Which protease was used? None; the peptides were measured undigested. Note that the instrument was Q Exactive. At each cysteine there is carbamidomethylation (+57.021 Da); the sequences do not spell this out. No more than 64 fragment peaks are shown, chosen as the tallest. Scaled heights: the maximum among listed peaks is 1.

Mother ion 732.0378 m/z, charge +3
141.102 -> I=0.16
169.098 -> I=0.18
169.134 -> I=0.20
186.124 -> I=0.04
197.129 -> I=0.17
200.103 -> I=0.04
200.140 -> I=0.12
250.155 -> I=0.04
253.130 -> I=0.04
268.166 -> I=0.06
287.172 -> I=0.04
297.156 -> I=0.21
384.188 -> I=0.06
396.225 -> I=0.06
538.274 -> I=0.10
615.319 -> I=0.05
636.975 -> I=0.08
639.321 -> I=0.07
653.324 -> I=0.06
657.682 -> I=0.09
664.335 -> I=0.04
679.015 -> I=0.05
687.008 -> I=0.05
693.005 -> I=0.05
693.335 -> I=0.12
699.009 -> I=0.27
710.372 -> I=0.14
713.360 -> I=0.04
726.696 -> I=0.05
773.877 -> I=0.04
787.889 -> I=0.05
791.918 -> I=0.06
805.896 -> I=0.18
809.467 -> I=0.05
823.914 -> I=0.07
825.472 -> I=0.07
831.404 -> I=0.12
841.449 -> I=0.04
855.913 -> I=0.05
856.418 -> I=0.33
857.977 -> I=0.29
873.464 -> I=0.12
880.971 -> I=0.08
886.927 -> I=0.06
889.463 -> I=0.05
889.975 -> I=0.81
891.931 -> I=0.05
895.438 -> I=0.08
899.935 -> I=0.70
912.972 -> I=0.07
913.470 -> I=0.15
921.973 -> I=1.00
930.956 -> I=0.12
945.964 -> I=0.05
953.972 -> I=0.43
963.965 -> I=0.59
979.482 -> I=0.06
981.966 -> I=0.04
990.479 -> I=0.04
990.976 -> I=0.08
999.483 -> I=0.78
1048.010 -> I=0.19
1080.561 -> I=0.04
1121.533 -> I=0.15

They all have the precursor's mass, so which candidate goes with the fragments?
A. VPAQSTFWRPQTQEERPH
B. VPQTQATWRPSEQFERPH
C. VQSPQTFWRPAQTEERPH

Candidate A, VPAQSTFWRPQTQEERPH. The b and y ions that match come to 13 for A, 5 for B and 4 for C.

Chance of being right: 90%
Ions assigned: y16 2+ (999.483) | y14 2+ (899.935) | y15 2+ (963.965) | y13 2+ (856.418) | y17 3+ (699.009) | PAQ internal (297.156) | a2 (169.134) | y17 2+ (1048.010) | y12 2+ (805.896) | b2 (197.129) | y9 (1121.533) | y4 (538.274) | y16-NH3 2+ (990.976) | y10 2+ (639.321) | b3 (268.166) | PAQS internal (384.188) | b4 (396.225) | b7-H2O (713.360) | y16-H2O 2+ (990.479) | y2 (253.130) | b3-H2O (250.155)